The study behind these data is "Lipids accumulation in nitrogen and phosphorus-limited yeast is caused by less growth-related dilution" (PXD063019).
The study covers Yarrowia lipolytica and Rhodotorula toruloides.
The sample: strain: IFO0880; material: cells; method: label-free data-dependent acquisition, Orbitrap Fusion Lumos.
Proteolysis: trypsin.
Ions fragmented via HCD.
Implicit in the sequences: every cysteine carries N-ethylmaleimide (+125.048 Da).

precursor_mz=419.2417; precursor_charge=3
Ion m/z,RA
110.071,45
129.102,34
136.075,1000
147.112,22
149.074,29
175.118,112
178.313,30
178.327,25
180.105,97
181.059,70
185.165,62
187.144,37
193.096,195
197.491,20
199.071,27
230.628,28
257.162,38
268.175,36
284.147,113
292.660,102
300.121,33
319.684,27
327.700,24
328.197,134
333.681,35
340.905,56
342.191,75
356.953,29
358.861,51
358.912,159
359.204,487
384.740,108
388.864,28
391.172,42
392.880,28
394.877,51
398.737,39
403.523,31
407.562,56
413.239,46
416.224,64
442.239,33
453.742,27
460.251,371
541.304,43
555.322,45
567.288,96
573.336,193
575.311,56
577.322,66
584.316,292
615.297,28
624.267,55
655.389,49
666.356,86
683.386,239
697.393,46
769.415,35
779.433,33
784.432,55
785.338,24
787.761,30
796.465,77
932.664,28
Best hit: KRPSDVLTPSR
Assignment confidence: near certain, 99%
Theoretical neutral mass: 1254.7044 Da | Mass error: -0.9 ppm | Matched intensity: 52% | Cleavages seen: 5 of 10
Peak identities: 359.204 (y3), 460.251 (y4), 584.316 (b5), 683.386 (b6), 573.336 (y5), 328.197 (y6-NH3++), 284.147 (b5-NH3++), 175.118 (y1), 292.660 (b5++), 180.105 (y3++), 567.288 (b5-NH3), 666.356 (b6-NH3), 796.465 (b7), 342.191 (b6++), 655.389 (a6), 413.239 (parent-H2O+++), 555.322 (y5-H2O), 541.304 (b10++), 398.737 (b7++), 268.175 (b2-NH3), 769.415 (y7-H2O), 333.681 (b6-NH3++), 442.239 (y4-H2O), 779.433 (b7-NH3), 300.121 (int(PSD)), 230.628 (y4++), 327.700 (y6-H2O++)